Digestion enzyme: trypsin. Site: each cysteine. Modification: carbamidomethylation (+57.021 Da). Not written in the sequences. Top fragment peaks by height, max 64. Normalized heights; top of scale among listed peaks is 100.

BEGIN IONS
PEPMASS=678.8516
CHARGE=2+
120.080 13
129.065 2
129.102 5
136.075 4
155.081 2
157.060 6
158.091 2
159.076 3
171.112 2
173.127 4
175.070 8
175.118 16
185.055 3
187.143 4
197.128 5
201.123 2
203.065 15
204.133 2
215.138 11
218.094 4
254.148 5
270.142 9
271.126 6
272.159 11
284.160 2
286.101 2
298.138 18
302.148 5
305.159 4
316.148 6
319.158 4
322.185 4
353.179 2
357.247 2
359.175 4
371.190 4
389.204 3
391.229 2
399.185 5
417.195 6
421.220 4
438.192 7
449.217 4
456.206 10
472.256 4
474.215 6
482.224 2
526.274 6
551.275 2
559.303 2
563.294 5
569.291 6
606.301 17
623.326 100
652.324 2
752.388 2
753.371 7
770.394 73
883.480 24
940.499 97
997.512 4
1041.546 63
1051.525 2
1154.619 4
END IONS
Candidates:
  N(deam)SLTGLFPGFFR (99%)
PTMs: deamidation on N1
Elemental formula: C65H93N15O17
Monoisotopic mass: 1355.6874 Da
Precursor mass error: +0.9 ppm
Explained intensity: 85%
Backbone bonds with an ion: 9 of 11
Residues whose order the peaks leave open: N1-S2, G9-F10
Annotated peaks: y5 (623.326), y8 (940.499), y6 (770.394), y9 (1041.546), y7 (883.480), b3-H2O (298.138), y5-NH3 (606.301), y1 (175.118), b2 (203.065), imm F (120.080), int(LTG) (272.159), int(LT) (215.138), b5-H2O (456.206), a2 (175.070), y6-NH3 (753.371), b6-H2O (569.291), y4 (526.274), b3 (316.148), b4 (417.195), b5 (474.215), int(FPG) (302.148), b4-H2O (399.185), int(LTG-H2O) (254.148), int(LT-H2O) (197.128), int(SL-CO) (173.127), int(LT-CO) (187.143), int(FPGF) (449.217), y2-NH3 (305.159), y2 (322.185), y10 (1154.619), int(TG) (159.076), b2-H2O (185.055), int(GL) (171.112), y1-NH3 (158.091), int(SL) (201.123), int(PG) (155.081)